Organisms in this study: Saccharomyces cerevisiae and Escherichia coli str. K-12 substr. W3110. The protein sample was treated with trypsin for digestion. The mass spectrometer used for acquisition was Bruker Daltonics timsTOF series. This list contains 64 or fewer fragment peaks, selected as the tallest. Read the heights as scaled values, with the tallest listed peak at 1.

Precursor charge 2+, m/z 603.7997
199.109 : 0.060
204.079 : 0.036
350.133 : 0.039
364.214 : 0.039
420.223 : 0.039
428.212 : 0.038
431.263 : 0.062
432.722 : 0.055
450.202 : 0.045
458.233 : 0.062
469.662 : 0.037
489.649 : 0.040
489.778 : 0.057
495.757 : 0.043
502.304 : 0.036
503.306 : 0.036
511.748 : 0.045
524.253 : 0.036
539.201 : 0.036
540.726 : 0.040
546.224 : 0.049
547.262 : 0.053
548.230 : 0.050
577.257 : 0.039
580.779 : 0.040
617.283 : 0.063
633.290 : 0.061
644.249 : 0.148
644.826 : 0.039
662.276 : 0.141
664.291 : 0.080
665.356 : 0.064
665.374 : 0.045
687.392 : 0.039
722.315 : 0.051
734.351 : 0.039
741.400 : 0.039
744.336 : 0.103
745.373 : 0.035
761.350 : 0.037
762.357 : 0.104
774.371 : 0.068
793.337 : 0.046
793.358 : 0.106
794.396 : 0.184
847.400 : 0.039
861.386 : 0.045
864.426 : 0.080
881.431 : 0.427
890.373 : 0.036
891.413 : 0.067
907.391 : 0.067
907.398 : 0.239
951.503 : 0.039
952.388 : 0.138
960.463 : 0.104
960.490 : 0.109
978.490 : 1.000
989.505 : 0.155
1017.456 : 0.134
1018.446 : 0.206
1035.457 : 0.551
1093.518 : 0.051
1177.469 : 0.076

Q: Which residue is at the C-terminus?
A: Alanine [A].

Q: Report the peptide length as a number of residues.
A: 11 residues long.

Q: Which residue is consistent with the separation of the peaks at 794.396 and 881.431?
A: Here the gap is 87.035, a match for serine (S) with its residue mass of 87.032.

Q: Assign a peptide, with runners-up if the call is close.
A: LDPSEYANVKA (confident)

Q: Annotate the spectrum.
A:
431.263 y4
502.304 y5
547.262 y10^2
662.276 int PSEYAN
665.356 y6
794.396 y7
864.426 y8-NH3
881.431 y8
890.373 b8
960.490 y9-H2O
978.490 y9
1093.518 y10

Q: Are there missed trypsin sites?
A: The missed-cleavage count is 1, with no cut after K10.